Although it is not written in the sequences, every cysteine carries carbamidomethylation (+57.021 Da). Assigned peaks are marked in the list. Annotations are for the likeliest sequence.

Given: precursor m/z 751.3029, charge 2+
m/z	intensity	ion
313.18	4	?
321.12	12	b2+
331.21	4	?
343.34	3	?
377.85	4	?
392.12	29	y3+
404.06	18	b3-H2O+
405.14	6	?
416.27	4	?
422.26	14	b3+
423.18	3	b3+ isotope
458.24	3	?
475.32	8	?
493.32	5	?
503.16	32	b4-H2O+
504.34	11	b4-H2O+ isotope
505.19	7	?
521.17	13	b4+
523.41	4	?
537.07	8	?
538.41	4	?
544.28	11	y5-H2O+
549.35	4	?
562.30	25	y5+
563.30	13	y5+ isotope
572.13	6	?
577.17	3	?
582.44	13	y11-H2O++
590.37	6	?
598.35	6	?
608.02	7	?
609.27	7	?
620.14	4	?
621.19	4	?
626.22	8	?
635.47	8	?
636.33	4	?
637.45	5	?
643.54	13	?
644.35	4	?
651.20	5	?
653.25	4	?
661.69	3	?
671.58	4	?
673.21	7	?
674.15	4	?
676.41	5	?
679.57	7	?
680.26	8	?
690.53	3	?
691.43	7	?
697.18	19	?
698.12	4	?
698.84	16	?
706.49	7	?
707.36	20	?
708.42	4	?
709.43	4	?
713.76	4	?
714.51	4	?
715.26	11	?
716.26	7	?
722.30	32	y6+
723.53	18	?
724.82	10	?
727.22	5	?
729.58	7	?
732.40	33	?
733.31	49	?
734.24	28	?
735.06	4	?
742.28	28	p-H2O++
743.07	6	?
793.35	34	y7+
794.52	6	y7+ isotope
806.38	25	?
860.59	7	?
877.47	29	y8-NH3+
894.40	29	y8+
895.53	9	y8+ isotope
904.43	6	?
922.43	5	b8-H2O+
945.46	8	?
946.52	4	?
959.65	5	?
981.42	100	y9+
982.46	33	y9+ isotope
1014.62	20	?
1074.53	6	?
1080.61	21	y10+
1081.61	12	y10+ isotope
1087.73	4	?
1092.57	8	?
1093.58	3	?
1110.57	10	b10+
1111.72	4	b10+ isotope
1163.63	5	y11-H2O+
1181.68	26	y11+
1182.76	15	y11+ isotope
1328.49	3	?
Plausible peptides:
#1 CCTVSTACGLGCR: 0.99
Modifications: only the fixed ones
Molecular formula: C55H96N20O21S4
Calculated monoisotopic mass: 1500.5942 Da
Precursor error: -1.9 ppm
Bonds covered: 8 of 12
Measured neutral mass: 1500.591 Da
Specificity: one end was not made by the enzyme

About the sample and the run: Sample: Myxococcus xanthus DK 1622. The sample: strain: DK1622; material: colony cells from interaction zone; medium: CTT agar (1.5%); pairing: wild type with wild type (non-boundary); genotype: wild type. Proteins were proteolysed with trypsin. Spectra were recorded on LTQ Orbitrap Velos using CID fragmentation. Fragment tolerance: 0.5 m/z.